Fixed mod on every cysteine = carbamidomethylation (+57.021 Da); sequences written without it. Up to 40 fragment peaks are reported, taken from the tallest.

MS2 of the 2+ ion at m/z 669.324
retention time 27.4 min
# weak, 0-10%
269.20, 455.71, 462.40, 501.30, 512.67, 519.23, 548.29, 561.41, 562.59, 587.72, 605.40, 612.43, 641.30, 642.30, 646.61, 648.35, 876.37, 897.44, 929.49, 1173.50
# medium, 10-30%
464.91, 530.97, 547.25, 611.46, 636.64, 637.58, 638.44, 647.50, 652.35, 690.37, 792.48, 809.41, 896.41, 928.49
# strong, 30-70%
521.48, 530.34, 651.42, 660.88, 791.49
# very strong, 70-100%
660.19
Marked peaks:
| m/z | ion |
|---|---|
| 455.71 | y8-H2O^2+ |
| 462.40 | y4 |
| 464.91 | y8^2+ |
| 519.23 | a4 |
| 521.48 | y9-H2O^2+ |
| 530.34 | y9^2+ |
| 547.25 | b4 |
| 561.41 | y5 |
| 660.19 | prec-H2O^2+ |
| 690.37 | y6 |
| 791.49 | y7 |
| 792.48 | y7 13C |
| 876.37 | b7 |
| 928.49 | y8 |
| 929.49 | y8 13C |
| 1173.50 | b10-H2O |
Likeliest peptide: YDMHTEVTTLK
How sure: very high
Alternative assignments: -
Modifications: none; Chemical formula: C58H92N14O20S; Matched intensity: 50%; Observed mass: 1336.633 Da; Cleavage: one end was not made by the enzyme; Stretches of unproven order: Y1-D2, T8-K11

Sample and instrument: Sample conditions: run type: standard; material: synthetic tryptic peptide pool. Instrument used: Orbitrap Fusion ETD. Fragmentation used: CID. The fragment scans are low resolution (about ±0.5 m/z). No biological sample was used; the peptides were synthesised.